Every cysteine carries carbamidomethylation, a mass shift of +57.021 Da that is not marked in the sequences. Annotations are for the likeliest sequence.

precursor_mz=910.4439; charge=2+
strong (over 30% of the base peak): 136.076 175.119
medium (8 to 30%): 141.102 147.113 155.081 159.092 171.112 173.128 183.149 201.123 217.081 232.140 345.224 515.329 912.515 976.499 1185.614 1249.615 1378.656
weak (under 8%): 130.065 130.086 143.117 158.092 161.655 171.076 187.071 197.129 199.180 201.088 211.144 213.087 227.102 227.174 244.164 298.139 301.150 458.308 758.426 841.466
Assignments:
y1	175.119
y2	232.140
y3	345.224
y4	458.308
y5	515.329
y7	758.426
y9	976.499
y11	1249.615
y12	1378.656
b2	171.112
y1-NH3	158.092
y8-CH4SO	841.466
y11-CH4SO	1185.614
a2	143.117
immonium W	159.092
Ranked matches: {"LGN(deam)GVQ(deam)CLAM(ox)GWGLLGR": "95%"}
Mods: deamidation on N3, deamidation on Q6 and oxidation on M10; Elemental formula: C78H126N22O24S2; Calculated mass: 1818.8757 Da; Precursor error: -1.3 ppm; Bond coverage: 10 of 16; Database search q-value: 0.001; Taxon: Homo sapiens; Precursor neutral mass: 1818.873 Da; Order taken from the database: L1-G2, N3-V5, C7-L8, A9-M10, G11-W12

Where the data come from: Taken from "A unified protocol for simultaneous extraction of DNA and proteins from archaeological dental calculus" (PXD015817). Sample: Homo sapiens. The sample: material: archaeological dental calculus. Digestion of the proteins employed trypsin. Acquisition was done on Q Exactive.